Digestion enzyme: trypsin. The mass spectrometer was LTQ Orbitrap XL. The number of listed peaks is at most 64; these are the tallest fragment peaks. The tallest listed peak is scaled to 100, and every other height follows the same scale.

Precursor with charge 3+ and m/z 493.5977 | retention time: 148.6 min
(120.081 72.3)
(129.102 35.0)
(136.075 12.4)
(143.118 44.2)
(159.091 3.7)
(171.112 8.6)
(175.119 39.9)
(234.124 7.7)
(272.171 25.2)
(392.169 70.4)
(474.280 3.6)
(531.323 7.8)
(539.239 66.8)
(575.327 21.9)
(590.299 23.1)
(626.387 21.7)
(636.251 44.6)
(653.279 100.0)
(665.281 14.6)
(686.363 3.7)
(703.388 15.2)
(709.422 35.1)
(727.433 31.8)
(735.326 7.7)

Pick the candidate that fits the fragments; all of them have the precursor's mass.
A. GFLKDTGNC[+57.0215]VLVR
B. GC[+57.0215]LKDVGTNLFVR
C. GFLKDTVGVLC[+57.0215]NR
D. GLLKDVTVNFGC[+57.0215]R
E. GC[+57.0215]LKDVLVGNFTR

D. Counting the matched b and y ions gives 1 for A, 1 for B, 1 for C, 7 for D and 1 for E.

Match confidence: 99%
Assigned peaks: 653.279 (y5) | 120.081 (immonium F) | 392.169 (y3) | 539.239 (y4) | 636.251 (y5-NH3) | 143.118 (a2) | 175.119 (y1) | 709.422 (b7-H2O) | 727.433 (b7) | 626.387 (b6) | 171.112 (b2) | 735.326 (y6-NH3)